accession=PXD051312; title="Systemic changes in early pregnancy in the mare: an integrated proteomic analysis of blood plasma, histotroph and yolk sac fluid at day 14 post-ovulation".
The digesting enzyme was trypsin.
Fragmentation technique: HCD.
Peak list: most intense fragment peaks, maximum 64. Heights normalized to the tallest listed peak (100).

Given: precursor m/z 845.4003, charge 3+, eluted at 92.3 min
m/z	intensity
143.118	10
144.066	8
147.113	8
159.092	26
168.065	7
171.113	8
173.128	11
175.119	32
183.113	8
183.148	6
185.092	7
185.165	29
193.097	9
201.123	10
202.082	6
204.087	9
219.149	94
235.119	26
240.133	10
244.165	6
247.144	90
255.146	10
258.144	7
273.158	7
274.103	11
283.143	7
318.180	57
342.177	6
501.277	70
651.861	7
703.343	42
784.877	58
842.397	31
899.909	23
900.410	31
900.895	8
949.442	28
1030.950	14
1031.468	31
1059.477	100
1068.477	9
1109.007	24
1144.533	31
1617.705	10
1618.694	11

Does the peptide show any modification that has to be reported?
No modification to report.

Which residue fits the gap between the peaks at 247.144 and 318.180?
The residue mass of alanine (A) is 71.037, which matches the gap of 71.036.

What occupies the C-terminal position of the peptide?
Arginine (R)

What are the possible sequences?
FVAVGYVDDTQFARFDSDAASPR
Estimated probability: 0.99

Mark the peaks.
* 1059.477 = y19++
* 219.149 = a2
* 247.144 = b2
* 501.277 = y5
* 784.877 = y14++
* 318.180 = b3
* 703.343 = y7
* 175.119 = y1
* 1144.533 = y21++
* 900.410 = y16++ 13C
* 842.397 = y15++
* 949.442 = y17++
* 1109.007 = y20++
* 899.909 = y16++
* 1030.950 = y18++
* 274.103 = int(SDA)
* 143.118 = int(VA-CO)
* 255.146 = y2-NH3
* 171.113 = int(VA)
* 185.092 = int(SP)
* 342.177 = y3-NH3